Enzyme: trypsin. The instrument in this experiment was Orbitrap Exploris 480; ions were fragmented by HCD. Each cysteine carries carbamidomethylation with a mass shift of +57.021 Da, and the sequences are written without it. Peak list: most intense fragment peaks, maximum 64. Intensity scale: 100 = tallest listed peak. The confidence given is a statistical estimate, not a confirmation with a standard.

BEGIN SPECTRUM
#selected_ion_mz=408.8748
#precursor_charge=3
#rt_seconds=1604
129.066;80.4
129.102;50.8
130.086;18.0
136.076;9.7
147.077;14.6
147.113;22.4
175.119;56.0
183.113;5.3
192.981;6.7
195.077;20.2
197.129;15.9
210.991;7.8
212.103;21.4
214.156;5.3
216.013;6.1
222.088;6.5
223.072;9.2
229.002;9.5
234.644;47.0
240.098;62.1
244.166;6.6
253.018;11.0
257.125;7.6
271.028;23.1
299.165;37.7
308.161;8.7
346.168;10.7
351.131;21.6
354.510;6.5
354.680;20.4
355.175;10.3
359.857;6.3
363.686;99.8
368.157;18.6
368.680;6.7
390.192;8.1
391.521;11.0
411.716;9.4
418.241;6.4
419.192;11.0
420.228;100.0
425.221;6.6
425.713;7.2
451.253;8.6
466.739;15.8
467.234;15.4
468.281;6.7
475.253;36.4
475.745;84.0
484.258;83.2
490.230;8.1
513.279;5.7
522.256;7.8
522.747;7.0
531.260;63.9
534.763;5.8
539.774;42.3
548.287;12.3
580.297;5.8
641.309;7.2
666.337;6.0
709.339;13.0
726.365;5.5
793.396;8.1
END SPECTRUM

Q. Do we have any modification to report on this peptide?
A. Modifications to report: none.

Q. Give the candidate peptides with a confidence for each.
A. EQQIEEHRR
How sure: secure
Could also be: -

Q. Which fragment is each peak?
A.
ion	m/z
y1	175.119
y3++	234.644
b2-H2O	240.098
internal QQ	257.125
y4++	299.165
y5-H2O++	354.680
y5-NH3++	355.175
y5++	363.686
b3-H2O	368.157
y6-NH3++	411.716
y6++	420.228
y3-NH3	451.253
y3	468.281
y7-H2O++	475.253
y7-NH3++	475.745
y7++	484.258
y8-NH3++	539.774
y8++	548.287
y4-NH3	580.297
y5-NH3	709.339
y5	726.365

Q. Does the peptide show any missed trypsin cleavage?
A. 1, on the C-terminal side of R8.

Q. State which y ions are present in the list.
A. y1, y3, y4, y5, y6, y7 and y8.

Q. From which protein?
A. Drebrin (DBN1, Q16643), residues 229 to 237.

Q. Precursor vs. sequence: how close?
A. The calculated m/z equals 408.8742; accordingly, the error equals +1.5 ppm.